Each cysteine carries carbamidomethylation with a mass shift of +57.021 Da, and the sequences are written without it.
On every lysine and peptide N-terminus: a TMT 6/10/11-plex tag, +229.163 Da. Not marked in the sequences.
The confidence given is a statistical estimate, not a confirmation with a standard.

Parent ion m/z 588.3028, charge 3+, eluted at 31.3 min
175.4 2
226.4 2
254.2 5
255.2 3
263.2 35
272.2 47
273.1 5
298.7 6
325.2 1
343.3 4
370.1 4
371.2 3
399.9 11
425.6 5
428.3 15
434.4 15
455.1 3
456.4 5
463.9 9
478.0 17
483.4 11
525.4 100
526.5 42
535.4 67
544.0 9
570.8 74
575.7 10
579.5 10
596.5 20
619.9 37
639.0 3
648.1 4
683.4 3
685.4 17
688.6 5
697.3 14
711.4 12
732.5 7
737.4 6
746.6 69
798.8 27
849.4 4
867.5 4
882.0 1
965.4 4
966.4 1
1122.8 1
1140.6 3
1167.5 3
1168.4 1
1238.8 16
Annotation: 525.4 is y5, 570.8 is b9-H3PO4^2, 746.6 is b12^2, 535.4 is b8-H3PO4^2, 272.2 is y2, 526.5 is y5 isotope, 619.9 is b9^2, 263.2 is y5^2, 596.5 is y6, 478.0 is b7-H3PO4^2, 685.4 is b4, 1238.8 is b9, 434.4 is y9-H3PO4^2, 428.3 is y4, 697.3 is b11^2 or b12-H3PO4^2, 711.4 is y7, 483.4 is y9^2, 399.9 is b5^2, 737.4 is b12-H2O^2, 298.7 is y6^2, 456.4 is b2, 254.2 is y2-H2O, 648.1 is b11-H3PO4^2, 965.4 is y9, 343.3 is b1, 1140.6 is b9-H3PO4, 1167.5 is b8, 966.4 is y9 isotope, 1168.4 is b8 isotope
Top hit: ILNDLSS(ph)DAPGVPR (0.80) / ILNDLS(ph)SDAPGVPR (0.15)
The doubt is over which residue is modified.
Protein match: Cyclic AMP-responsive element-binding protein 1 (CREB1, P16220)
Location: 123-136
Species: Homo sapiens

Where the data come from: The origin of the sample is Homo sapiens. Recorded for this sample: strain: ALL-5 primary acute lymphoblastic leukemia cells; material: cells (G1 phase, elutriated); health: acute lymphoblastic leukemia; medium: Iscove's Modified Dulbecco's Medium with supplements; extract: phosphopeptide enriched (TiO2 and Fe-NTA). Digestion enzyme: trypsin. What were the spectra measured on? Orbitrap Fusion Lumos. Fragment masses are of low resolution, good to about 0.5 m/z.